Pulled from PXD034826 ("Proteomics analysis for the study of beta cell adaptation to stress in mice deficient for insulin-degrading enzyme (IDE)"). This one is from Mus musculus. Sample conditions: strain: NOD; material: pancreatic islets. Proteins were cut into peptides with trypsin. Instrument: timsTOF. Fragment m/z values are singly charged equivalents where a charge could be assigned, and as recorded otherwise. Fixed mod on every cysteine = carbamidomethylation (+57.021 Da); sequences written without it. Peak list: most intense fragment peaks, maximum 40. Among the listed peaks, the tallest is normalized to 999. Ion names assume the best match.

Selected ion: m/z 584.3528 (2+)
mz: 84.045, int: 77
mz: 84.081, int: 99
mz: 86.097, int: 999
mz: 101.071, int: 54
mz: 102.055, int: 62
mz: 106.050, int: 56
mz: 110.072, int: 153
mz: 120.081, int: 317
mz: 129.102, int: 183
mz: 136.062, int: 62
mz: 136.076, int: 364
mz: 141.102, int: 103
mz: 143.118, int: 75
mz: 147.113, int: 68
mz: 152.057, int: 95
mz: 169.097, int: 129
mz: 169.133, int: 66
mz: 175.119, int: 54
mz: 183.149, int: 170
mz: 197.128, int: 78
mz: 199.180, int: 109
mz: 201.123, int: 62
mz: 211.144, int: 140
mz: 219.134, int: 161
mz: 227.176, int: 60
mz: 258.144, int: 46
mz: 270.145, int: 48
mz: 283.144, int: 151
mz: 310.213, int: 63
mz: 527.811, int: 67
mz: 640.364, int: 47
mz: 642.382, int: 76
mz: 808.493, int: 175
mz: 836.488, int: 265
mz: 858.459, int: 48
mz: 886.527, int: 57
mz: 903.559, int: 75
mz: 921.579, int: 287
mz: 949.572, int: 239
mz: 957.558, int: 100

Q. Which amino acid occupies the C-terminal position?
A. Serine, i.e. S.

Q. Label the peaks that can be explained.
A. 86.10 is Imm-L/I, 921.58 is a9, 836.49 is b8, 949.57 is b9, 808.49 is a8, 183.15 is a2, 219.13 is y2, 211.14 is b2, 169.10 is PA internal, 199.18 is LL-CO internal, 141.10 is PA-CO internal, 957.56 is y9, 84.08 is Imm-K-NH3, 197.13 is PV internal, 84.05 is Imm-E-H2O, 527.81 is y10++, 169.13 is PV-CO internal, 310.21 is PVL internal, 201.12 is y2-H2O, 102.06 is Imm-E, 227.18 is LL internal, 886.53 is y8, 106.05 is y1, 270.15 is PAT internal, 640.36 is b6, 258.14 is EK internal

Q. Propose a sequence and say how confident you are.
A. LPATEKPVLLS, high